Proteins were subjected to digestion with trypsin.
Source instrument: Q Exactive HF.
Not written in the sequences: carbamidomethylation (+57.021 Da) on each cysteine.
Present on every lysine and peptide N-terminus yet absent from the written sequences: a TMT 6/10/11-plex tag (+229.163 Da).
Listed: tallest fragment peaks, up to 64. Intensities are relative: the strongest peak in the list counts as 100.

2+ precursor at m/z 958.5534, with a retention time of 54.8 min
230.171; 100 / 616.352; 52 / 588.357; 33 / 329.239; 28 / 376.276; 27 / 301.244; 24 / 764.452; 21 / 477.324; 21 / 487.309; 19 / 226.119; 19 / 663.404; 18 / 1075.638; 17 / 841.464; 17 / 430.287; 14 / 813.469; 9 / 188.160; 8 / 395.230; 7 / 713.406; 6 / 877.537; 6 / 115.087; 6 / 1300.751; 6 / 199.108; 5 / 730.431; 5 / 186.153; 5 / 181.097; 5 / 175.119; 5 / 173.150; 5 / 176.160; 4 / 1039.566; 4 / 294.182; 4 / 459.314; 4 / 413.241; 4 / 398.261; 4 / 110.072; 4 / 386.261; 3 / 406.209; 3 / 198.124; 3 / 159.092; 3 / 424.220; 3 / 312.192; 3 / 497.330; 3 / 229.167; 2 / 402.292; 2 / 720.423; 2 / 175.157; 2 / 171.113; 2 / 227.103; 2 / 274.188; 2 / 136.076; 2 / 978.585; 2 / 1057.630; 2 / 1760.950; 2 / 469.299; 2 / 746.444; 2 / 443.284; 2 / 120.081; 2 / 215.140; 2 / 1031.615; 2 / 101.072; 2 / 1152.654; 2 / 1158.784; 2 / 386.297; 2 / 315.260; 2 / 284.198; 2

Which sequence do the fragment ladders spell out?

The 2+ precursor at m/z 958.5534 corresponds to a neutral mass of 1915.092 Da.

y series read C-terminus first; origin at water plus a proton (19.018):
y1 376.276: +357.258 = K(+229.16)
y2 477.324: +101.048 = T
y3 663.404: +186.080 = W
y4 764.452: +101.048 = T
y5 877.537: +113.085 = L/I
y6 978.585: +101.048 = T
y7 1075.638: +97.053 = P
y9 1300.751: +225.113 = a mass that would fit P + Q
Remainder from the last y ion to MH+: 615.35 = an unresolved gap

b ions, from the N-terminus, starting at a proton (1.007):
b1 329.239: +328.232 = V with the terminal +229.16
b2 430.287: +101.048 = T
b3 487.309: +57.022 = G
b4 616.352: +129.043 = E
b5 713.406: +97.054 = P
b6 841.464: +128.058 = Q
b8 1039.566: +198.102 = a mass that would fit P + T
b9 1152.654: +113.088 = L/I

The spectrum is assigned to VTGEPQPTITWTK, calculated mass 1915.082 Da. The steps do not tell L from I, so the letters chosen there are not shown by the ladders.

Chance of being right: 0.99
Fragment annotation:
376.276  y1
477.324  y2
663.404  y3
764.452  y4
877.537  y5
978.585  y6
1075.638  y7
1300.751  y9
329.239  b1
430.287  b2
487.309  b3
616.352  b4
713.406  b5
841.464  b6
1039.566  b8
1152.654  b9
746.444  y4-H2O
1057.630  y7-H2O
469.299  b3-H2O
301.244  a1
402.292  a2
459.314  a3
588.357  a4
813.469  a6
171.113  internal PT-CO
181.097  internal PT-H2O
198.124  internal PQ-CO
199.108  internal PT
215.140  internal TI
226.119  internal PQ
227.103  internal EP
294.182  internal PTI-H2O
312.192  internal PTI
413.241  internal PTIT
424.220  internal PQPT
101.072  imm(Q)
159.092  imm(W)
230.171  tag ion